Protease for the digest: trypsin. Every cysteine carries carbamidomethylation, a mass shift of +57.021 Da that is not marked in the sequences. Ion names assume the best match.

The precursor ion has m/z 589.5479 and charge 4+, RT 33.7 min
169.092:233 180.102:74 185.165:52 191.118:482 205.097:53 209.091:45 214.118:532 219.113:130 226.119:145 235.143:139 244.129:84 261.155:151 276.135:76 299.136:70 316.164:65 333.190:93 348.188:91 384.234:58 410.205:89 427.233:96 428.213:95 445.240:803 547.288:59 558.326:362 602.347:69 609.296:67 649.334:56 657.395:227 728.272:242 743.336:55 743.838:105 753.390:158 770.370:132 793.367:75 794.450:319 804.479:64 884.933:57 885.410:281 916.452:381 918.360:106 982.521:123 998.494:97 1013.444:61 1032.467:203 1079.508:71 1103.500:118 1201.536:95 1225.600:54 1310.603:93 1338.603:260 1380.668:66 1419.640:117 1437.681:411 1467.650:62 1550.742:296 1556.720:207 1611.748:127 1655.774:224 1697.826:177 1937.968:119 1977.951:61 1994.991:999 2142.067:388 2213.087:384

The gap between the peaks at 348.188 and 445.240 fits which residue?
The gap amounts to 97.052; the matching residue is proline (P) at residue mass 97.053.

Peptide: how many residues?
A total of 23 residues.

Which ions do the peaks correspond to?
  261.155 y2 +NK
  348.188 y3 +S
  445.240 y4 +P
  558.326 y5 +L
  657.395 y6 +V
  794.450 y7 +H
  982.521 y9 +ST
  1225.600 y11 +DQ
  1611.748 y15
  1937.968 y18 +IGR
  1994.991 y19 +G
  2142.067 y20 +F
  2213.087 y21 +A
  214.118 b3 +AAA
  244.129 y2-NH3
  427.233 y4-H2O
  428.213 y4-NH3
  547.288 y10-NH3++
  1977.951 y19-NH3
  998.494 b11-NH3
  191.118 AF-CO internal
  205.097 FG internal
  219.113 AF internal
  276.135 AFG internal
  299.136 PSN internal
  384.234 GIGR internal

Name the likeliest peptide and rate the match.
AAAFGIGRPSSDDQSTHVLPSNK
Match probability: 0.99

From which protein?
Altered inheritance of mitochondria protein 21 (SMACR_03393, A0A8S8ZTY2), residues 146 to 168.